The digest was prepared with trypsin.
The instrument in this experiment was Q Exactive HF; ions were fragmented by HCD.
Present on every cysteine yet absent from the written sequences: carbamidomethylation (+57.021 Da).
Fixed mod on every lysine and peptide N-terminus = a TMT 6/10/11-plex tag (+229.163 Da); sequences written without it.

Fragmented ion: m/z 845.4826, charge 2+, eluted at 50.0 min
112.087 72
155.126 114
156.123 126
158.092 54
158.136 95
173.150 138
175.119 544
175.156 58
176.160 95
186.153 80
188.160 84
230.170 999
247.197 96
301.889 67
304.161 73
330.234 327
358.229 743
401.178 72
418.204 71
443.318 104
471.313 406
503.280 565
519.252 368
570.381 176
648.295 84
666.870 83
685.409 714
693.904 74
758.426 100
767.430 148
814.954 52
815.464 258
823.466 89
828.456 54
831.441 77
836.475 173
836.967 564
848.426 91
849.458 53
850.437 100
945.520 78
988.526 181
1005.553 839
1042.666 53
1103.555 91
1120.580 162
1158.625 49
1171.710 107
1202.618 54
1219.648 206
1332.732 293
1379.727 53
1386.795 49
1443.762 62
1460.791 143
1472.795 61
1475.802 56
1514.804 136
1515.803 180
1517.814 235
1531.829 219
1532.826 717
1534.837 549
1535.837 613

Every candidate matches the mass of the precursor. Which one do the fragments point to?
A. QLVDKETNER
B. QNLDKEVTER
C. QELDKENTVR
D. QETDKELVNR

(A)
The number of matched b and y ions is 20 for A, 8 for B, 5 for C and 5 for D.

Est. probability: 99%
Explained peaks: cleaved tag (230.170), y6+ (1005.553), b1+ (358.229), b4+ (685.409), y6++ (503.280), prec-NH3++ (836.967), y1+ (175.119), b2+ (471.313), y4+ (519.252), a1+ (330.234), y9+ (1332.732), y8+ (1219.648), y6-NH3+ (988.526), b3+ (570.381), prec-H2O++ (836.475), y7+ (1120.580), b6+ (1171.710), a2+ (443.318), b9++ (758.426), y7-NH3+ (1103.555), y5+ (648.295), y9++ (666.870), b8++ (693.904), y2+ (304.161), y3-NH3+ (401.178), imm. R-NH3 (112.087), y3+ (418.204), y8-NH3+ (1202.618), y1-NH3+ (158.092), b5+ (1042.666), b8+ (1386.795)